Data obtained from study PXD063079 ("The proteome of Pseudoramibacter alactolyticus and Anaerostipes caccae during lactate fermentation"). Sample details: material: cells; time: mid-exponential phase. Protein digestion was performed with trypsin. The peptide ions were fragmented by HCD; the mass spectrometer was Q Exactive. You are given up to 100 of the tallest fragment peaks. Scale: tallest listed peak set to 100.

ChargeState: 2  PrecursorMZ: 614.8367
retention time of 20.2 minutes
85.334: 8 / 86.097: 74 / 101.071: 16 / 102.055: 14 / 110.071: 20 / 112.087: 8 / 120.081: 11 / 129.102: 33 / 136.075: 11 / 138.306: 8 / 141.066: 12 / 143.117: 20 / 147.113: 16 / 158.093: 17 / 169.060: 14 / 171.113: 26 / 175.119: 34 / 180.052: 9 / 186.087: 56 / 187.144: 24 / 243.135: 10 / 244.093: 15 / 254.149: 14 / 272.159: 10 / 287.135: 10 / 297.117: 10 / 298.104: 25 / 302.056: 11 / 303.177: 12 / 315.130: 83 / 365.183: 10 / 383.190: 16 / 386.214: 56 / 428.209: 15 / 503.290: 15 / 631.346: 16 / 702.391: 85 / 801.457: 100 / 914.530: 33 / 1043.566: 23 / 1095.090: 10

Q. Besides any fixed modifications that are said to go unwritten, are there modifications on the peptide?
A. Nope.

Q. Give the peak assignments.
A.
- 86.097: imm L/I
- 101.071: imm Q
- 102.055: imm E
- 112.087: imm R-NH3
- 143.117: VA-CO internal
- 158.093: a2
- 169.060: b2-NH3
- 171.113: VA internal
- 175.119: y1
- 186.087: b2
- 243.135: EI internal
- 244.093: NE internal
- 287.135: a3
- 297.117: b3-H2O
- 298.104: b3-NH3
- 303.177: y2
- 315.130: b3
- 428.209: b4
- 503.290: y4
- 631.346: y5
- 702.391: y6
- 801.457: y7
- 914.530: y8
- 1043.566: y9

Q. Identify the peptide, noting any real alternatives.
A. ANEIVAQSIQR - high

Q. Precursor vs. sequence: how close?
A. Taking 614.8359 as the calculated m/z, the error equals +1.4 ppm.

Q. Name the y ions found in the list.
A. y1, y2, y4, y5, y6, y7, y8 and y9.

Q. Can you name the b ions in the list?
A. b2, b3 and b4.

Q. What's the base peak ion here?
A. m/z 801.457 = y7; the last 7 residues (VAQSIQR), charge 1+.